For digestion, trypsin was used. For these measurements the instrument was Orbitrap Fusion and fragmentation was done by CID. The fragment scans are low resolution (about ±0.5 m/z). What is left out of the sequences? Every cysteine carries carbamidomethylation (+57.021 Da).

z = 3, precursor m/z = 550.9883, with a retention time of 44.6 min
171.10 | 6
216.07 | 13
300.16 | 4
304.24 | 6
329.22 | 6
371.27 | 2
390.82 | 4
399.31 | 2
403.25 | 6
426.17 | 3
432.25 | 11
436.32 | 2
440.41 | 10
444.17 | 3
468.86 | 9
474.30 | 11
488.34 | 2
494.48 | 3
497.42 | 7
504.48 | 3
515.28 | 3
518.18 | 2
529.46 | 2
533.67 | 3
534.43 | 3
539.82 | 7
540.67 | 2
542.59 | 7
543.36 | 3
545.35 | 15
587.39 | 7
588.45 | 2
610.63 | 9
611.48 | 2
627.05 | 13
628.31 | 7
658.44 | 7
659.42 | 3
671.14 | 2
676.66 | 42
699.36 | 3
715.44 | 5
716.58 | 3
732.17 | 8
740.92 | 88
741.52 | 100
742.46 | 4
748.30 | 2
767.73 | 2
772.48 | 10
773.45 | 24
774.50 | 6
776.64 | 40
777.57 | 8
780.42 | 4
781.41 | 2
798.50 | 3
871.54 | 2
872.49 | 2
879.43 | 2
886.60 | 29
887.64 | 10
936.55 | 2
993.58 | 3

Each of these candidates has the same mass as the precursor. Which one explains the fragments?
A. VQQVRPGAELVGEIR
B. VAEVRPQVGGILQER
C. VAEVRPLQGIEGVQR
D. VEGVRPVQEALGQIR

B

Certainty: firm, 99%
Labelled peaks:
740.92: y13^2
676.66: y12^2
776.64: y14^2
545.35: y4
627.05: y11^2
432.25: y3
772.48: y7
440.41: b8^2
468.86: b9^2
610.63: b12^2
658.44: y5
497.42: b10^2
171.10: b2
304.24: y2
715.44: y6
300.16: b3
780.42: b7
390.82: b7^2
993.58: b10
716.58: y6 iso1
659.42: y5 iso1
781.41: b7 iso1
436.32: y8^2
936.55: b9
871.54: y8